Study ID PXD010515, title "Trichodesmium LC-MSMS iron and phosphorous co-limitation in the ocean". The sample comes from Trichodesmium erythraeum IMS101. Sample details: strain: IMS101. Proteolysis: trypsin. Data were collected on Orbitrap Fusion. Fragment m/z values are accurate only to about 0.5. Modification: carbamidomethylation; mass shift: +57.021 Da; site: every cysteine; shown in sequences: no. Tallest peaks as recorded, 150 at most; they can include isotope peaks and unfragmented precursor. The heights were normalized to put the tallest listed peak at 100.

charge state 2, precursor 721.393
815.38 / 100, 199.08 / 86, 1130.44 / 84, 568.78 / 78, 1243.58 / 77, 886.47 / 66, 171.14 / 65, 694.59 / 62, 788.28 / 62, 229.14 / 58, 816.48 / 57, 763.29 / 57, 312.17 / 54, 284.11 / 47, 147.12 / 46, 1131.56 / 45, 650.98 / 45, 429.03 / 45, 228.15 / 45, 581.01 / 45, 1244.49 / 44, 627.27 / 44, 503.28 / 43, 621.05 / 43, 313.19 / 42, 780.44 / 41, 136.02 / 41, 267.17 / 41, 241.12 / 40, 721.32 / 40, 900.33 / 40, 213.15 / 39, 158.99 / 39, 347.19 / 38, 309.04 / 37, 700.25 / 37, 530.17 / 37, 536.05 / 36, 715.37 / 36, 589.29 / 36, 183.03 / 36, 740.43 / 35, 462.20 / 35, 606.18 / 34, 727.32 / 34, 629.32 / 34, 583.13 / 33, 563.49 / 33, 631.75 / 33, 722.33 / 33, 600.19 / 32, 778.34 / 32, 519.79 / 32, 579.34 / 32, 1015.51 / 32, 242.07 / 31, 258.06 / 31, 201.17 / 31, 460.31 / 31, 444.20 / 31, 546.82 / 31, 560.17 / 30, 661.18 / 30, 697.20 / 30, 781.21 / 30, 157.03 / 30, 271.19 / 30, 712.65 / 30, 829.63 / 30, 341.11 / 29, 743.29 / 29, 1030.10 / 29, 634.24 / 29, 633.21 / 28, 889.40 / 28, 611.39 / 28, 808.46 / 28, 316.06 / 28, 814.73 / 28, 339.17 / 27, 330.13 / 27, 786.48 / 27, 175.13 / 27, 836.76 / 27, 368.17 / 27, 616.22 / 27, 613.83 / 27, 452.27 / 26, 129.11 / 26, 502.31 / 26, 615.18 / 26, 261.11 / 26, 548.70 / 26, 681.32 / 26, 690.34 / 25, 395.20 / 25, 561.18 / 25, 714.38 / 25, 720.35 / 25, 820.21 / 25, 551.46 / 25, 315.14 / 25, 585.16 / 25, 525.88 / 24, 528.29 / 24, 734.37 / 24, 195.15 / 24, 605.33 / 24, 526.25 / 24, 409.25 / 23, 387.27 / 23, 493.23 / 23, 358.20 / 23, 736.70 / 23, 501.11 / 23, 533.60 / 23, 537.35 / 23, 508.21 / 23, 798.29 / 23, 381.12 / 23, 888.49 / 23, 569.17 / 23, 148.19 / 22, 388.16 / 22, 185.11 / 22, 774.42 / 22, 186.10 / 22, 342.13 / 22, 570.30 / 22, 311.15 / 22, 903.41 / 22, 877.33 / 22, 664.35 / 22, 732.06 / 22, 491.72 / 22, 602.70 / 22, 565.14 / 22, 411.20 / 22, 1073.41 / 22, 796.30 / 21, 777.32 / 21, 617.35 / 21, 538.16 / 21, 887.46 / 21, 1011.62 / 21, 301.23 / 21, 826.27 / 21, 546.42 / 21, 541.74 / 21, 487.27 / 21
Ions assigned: 815.38 y6 | 199.08 b2 | 1130.44 y9 | 1243.58 y10 | 886.47 y7 | 171.14 a2 | 816.48 y6 13C | 312.17 b3 | 284.11 a3 | 1131.56 y9 13C | 1244.49 y10 13C | 627.27 b6 | 158.99 immonium W | 629.32 y5 | 1015.51 y8 | 157.03 y1-18 | 175.13 y1 | 528.29 a5 | 409.25 b4-18 | 501.11 y4 | 508.21 y8(2+) | 388.16 y3 | 887.46 y7 13C
Best candidate: VVLDEAWQIVNR (99%)
Calculated mass: 1440.7725 Da
Matched intensity: 22%
From protein: Carboxyl-terminal-processing protease (Tery_2406, Q112F0)
Position in protein: 46-57
Species: Trichodesmium erythraeum
Neutral mass: 1440.771 Da
Stretches of unproven order: V10-N11